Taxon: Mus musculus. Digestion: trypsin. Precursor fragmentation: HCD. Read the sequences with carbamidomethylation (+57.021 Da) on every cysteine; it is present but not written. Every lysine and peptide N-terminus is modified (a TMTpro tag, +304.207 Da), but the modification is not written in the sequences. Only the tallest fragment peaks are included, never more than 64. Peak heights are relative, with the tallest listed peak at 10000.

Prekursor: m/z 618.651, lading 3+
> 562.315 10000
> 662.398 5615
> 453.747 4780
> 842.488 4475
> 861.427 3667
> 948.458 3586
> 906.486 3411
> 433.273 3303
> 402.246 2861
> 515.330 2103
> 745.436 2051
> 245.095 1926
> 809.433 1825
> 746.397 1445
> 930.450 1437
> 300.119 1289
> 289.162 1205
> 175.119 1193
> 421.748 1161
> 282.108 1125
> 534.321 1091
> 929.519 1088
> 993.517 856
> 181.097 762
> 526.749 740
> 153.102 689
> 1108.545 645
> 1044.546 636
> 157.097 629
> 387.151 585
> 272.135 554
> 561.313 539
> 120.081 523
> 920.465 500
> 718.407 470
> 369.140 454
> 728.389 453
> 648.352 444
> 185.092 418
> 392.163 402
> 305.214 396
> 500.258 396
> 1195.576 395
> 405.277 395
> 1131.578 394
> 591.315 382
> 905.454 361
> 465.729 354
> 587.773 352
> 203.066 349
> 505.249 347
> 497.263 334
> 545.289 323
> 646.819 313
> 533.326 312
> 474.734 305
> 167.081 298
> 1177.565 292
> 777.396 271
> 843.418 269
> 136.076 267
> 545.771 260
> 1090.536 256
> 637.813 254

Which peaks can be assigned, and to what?
y1 +R at 175.12; y2 +N at 289.16; y3 +I at 402.25; y4 +I at 515.33; y5 +F at 662.40; y6 +M(+15.99) at 809.43; y7 +P at 906.49; y7^2 at 453.75; y8 +S at 993.52; y8^2 at 497.26; y9 +D at 1108.55; y10 +S at 1195.58; y11^2 +P at 646.82; b1 +Q at 433.27; b2 +E at 562.32; b4 +PS at 746.40; b5 +D at 861.43; b6 +S at 948.46; y2-NH3 at 272.14; y6-CH4SO at 745.44; y7-CH4SO at 842.49; y7-CH4SO^2 at 421.75; y8-CH4SO at 929.52; y9-CH4SO at 1044.55; y9-H2O at 1090.54; y9-H2O^2 at 545.77; y10-CH4SO at 1131.58; y10-H2O at 1177.57; y11-H2O^2 at 637.81; b2-NH3 at 545.29; b4-H2O at 728.39; b5-H2O at 843.42; b6-H2O at 930.45; a1 at 405.28; a2 at 534.32; a4 at 718.41; a6 at 920.47; internal PS-CO at 157.10; internal PS-H2O at 167.08; internal PS at 185.09; internal SD at 203.07; internal PM(+15.99) at 245.10; internal PSD-H2O at 282.11; internal PSD at 300.12; internal PSDS at 387.15; internal PM(+15.99)F at 392.16; internal PM(+15.99)FI at 505.25; Imm-F at 120.08; whole tag at 305.21

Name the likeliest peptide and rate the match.
QEPSDSPM(+15.99)FIINR [99%]